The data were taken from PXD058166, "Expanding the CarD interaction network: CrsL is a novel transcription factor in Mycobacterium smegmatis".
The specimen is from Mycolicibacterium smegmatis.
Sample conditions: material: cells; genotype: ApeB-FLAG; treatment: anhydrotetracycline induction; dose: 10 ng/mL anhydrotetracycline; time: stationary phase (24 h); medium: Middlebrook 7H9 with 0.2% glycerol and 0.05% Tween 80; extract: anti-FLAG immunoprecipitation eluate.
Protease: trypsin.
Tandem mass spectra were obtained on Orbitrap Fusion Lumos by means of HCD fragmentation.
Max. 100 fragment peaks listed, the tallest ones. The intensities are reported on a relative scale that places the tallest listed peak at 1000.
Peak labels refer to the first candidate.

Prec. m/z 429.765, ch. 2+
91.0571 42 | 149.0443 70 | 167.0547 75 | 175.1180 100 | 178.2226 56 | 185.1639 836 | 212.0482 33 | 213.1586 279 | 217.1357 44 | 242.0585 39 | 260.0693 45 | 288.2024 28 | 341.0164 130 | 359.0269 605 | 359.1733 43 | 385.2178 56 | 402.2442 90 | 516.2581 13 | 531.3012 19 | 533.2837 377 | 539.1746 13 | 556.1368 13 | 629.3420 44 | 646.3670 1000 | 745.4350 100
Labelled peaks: 175.1180 -> y1 +R | 288.2024 -> y2 +L | 402.2442 -> y3 +N | 533.2837 -> y4 +M | 646.3670 -> y5 +I | 745.4350 -> y6 +V | 213.1586 -> b2 +LV | 385.2178 -> y3-NH3 | 516.2581 -> y4-NH3 | 629.3420 -> y5-NH3 | 185.1639 -> a2 | 359.1733 -> internal-IMN
Suggested sequence: LVIMNLR (confident, 99%)
Molecular formula: C38H71N11O9S
Calculated monoisotopic mass: 857.5157 Da
Explained intensity: 71%
Bonds covered: 6 of 6
Protein match: Iron-sulfur-binding reductase (MSMEI_0673, I7FE09)
Position in protein: 324-330
Organism: Mycolicibacterium smegmatis
Order not fixed by the main ion series: none